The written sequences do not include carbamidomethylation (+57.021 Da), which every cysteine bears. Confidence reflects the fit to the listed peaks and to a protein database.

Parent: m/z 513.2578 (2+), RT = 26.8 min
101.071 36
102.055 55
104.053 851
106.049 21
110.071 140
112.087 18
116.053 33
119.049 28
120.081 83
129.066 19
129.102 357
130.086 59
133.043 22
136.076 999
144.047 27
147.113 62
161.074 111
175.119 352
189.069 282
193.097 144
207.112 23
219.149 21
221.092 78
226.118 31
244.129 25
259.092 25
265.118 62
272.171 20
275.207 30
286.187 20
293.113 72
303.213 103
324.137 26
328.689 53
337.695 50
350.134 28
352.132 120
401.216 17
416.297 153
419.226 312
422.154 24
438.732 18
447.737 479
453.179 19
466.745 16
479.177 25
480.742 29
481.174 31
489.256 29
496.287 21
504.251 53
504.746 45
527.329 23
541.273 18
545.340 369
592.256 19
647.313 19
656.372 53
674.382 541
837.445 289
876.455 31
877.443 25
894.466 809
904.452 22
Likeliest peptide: MGYEELKR, probability 99%
PTMs: none; Chemical formula: C44H72N12O14S; Calculated mass: 1024.5012 Da; Source protein: Nebulin (NEB, P20929)
Peak assignments: {"175.12": "y1", "303.21": "y2", "416.30": "y3", "545.34": "y4", "674.38": "y5", "337.70": "y5²⁺", "837.45": "y6", "419.23": "y6²⁺", "894.47": "y7", "447.74": "y7²⁺", "189.07": "b2", "352.13": "b3", "481.17": "b4", "286.19": "y2-NH3", "527.33": "y4-H2O", "656.37": "y5-H2O", "328.69": "y5-H2O²⁺", "876.46": "y7-H2O", "877.44": "y7-NH3", "438.73": "y7-H2O²⁺", "161.07": "a2", "324.14": "a3", "453.18": "a4", "504.25": "prec-H2O²⁺", "504.75": "prec-NH3²⁺", "193.10": "internal GY-CO", "221.09": "internal GY", "259.09": "internal EE", "265.12": "internal YE-CO", "293.11": "internal YE", "350.13": "internal GYE", "422.15": "internal YEE", "479.18": "internal GYEE", "102.06": "imm. E", "104.05": "imm. M", "112.09": "imm. R-NH3", "136.08": "imm. Y"}

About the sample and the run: The sample was taken from Homo sapiens. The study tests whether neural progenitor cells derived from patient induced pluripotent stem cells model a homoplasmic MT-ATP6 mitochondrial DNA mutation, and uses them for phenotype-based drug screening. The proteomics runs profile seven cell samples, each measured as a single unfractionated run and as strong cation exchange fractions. Experimental condition: method: strong cation exchange fractionation; extract: strong cation exchange peptide fraction; fraction: SCX fraction X. The digest was prepared with trypsin. Fragmentation | HCD.